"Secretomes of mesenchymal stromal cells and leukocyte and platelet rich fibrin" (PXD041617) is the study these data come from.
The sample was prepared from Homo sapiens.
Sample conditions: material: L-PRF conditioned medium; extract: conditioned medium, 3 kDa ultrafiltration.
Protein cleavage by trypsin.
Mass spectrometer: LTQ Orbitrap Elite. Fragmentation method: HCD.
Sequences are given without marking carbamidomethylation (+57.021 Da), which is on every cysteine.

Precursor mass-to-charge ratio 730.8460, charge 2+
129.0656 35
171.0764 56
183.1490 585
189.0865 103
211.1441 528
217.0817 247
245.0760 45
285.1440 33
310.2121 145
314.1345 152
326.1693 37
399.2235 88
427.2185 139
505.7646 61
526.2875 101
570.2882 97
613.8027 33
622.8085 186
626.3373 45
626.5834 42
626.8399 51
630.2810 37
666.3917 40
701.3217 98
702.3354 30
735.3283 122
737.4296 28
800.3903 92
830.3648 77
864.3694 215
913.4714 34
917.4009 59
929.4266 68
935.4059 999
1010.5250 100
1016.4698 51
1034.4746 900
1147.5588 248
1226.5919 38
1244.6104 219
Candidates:
1. TDPLVAERAGTDES [99%]
Monoisotopic mass: 1459.6791 Da; Precursor mass error: -1.1 ppm; Share of listed intensity explained: 87%; Bonds covered: 8 of 13; Protein's organism: Homo sapiens; Precursor neutral mass: 1459.677 Da; Order not fixed by the main ion series: T1-D2, R8-G10, T11-D12, E13-S14
Ions assigned: y9 = 935.4059, y10 = 1034.4746, internal PL-CO = 183.1490, internal PL = 211.1441, y11 = 1147.5588, b2 = 217.0817, y12 = 1244.6104, y8 = 864.3694, y12^2+ = 622.8085, b3 = 314.1345, internal PLV = 310.2121, b4 = 427.2185, y7 = 735.3283, a2 = 189.0865, b5 = 526.2875, b10 = 1010.5250, a4 = 399.2235, b10^2+ = 505.7646, y9-H2O = 917.4009, y10-H2O = 1016.4698, internal DE = 245.0760, internal PLVAER = 666.3917, b12 = 1226.5919, internal DPL = 326.1693, internal AG = 129.0656, b12^2+ = 613.8027